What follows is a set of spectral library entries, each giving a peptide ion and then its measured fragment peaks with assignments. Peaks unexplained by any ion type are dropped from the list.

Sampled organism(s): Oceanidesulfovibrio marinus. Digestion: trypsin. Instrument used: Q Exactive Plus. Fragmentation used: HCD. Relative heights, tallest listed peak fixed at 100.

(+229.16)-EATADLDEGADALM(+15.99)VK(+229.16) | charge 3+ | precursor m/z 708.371
1317.601=10.1% "b11"
1074.516=15.1% "b8"
945.472=49.1% "b7"
921.527=11.0% "y6"
857.530=7.5% "y6-CH4SO"
830.445=42.6% "b6"
806.499=9.0% "y5"
742.502=9.2% "y5-CH4SO"
735.463=25.1% "y4"
717.361=62.0% "b5"
671.464=19.7% "y4-CH4SO"
622.379=63.5% "y3"
602.335=21.5% "b4"
558.380=44.2% "y3-CH4SO"
531.296=15.4% "b3"
475.343=78.9% "y2"
430.249=7.4% "b2"
376.275=100.0% "y1"
373.134=13.6% "DEGA internal"
368.234=9.4% "y4++"
344.144=8.8% "DLD internal"
311.693=13.3% "y3++"
302.098=15.4% "DEG internal"
245.076=26.9% "DE internal"
244.091=9.8% "GAD internal"
230.170=11.0% "whole tag"
229.118=13.4% "DL internal"
187.071=11.1% "AD internal"
102.055=13.7% "immonium E"
Est. probability: 99%

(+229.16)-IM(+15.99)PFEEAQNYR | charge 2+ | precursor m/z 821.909
1300.557=1.5% "y10"
1236.563=6.9% "y10-CH4SO"
1153.526=7.5% "y9"
992.498=1.4% "b6"
928.496=2.2% "b6-CH4SO"
909.406=1.2% "y7"
812.904=1.7% "precursor-H2O++"
799.455=1.6% "b5-CH4SO"
789.909=100.0% "precursor-CH4SO++"
780.365=1.9% "y6"
651.321=4.3% "y5"
490.289=6.2% "b2"
435.197=1.4% "y3-NH3"
426.291=6.2% "b2-CH4SO"
343.253=15.4% "b1"
338.182=1.6% "y2"
321.155=1.7% "y2-NH3"
315.258=17.2% "a1"
230.170=15.1% "whole tag"
175.119=6.7% "y1"
158.092=1.4% "y1-NH3"
136.075=2.6% "immonium Y"
Est. probability: 99%

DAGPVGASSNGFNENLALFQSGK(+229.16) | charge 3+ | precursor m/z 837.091
979.577=15.8% "y7"
908.541=24.1% "y6"
795.456=55.3% "y5"
648.387=54.8% "y4"
631.360=14.4% "y4-NH3"
630.376=6.0% "y4-H2O"
568.272=15.6% "b7"
520.329=100.0% "y3"
497.234=6.7% "b6"
440.214=22.4% "b5"
433.297=69.2% "y2"
412.218=8.7% "a5"
376.275=26.9% "y1"
358.135=6.9% "NEN internal"
341.145=6.5% "b4"
315.692=12.3% "y4-H2O++"
276.134=14.9% "FQ internal"
244.092=13.2% "b3"
230.170=21.4% "whole tag"
228.134=5.9% "NL internal"
120.081=33.1% "immonium F"
Est. probability: 99%